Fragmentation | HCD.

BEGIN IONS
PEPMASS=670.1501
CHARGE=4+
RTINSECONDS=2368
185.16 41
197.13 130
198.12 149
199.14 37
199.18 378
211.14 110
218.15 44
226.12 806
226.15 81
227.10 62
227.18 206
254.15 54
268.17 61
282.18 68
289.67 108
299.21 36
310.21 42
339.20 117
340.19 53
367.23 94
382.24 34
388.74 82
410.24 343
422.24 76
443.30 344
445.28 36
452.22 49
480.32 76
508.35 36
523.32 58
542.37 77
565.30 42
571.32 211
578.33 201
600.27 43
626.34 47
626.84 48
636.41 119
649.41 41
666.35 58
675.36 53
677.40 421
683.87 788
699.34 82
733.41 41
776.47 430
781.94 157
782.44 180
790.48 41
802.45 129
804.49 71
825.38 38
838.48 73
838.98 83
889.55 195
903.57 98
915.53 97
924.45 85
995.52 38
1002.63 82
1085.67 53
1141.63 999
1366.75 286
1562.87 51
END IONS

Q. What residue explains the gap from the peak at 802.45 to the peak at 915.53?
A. The gap amounts to 113.08; the matching residue is leucine or isoleucine (L/I) at residue mass 113.08.

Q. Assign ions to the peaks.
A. 218.15 is y2 +AK, 443.30 is y4 +PK, 542.37 is y5 +V, 802.45 is y7 +ME, 915.53 is y8 +I, 1141.63 is y10 +PE, 571.32 is y10(2+), 1366.75 is y12 +PQ, 683.87 is y12(2+), 733.41 is y13(2+) +V, 1562.87 is y14 +P, 781.94 is y14(2+), 838.48 is y15(2+) +L, 227.18 is b2 +IL, 508.35 is b5 +PLA, 636.41 is b6 +Q, 804.49 is b8 +PA, 903.57 is b9 +V, 1002.63 is b10 +V, 626.34 is y11-H2O(2+), 626.84 is y11-NH3(2+), 675.36 is y12-NH3(2+), 199.18 is a2, 197.13 is internal PV, 198.12 is internal QP-CO, 199.14 is internal VV, 211.14 is internal LP, 226.12 is internal QP, 227.10 is internal PE, 268.17 is internal PAV, 282.18 is internal PLA, 310.21 is internal VLP, 340.19 is internal PEI, 367.23 is internal PAVV, 410.24 is internal PLAQ, 422.24 is internal PVPQ, 480.32 is internal PAVVL, 565.30 is internal PQPEI, 578.33 is internal PLAQPA, 600.27 is internal PEIME, 699.34 is internal PEIMEV, 782.44 is y14(2+) isotope, 838.98 is y15(2+) isotope

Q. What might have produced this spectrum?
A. ILPLAQPAVVLPVPQPEIMEVPKAK - 99%

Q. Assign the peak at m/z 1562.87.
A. Identity of m/z 1562.87: y14 - the last 14 residues (PVPQPEIMEVPKAK), charge 1+.

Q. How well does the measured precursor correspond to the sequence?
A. The mass error is +2.3 ppm, as the calculated m/z is 670.1486.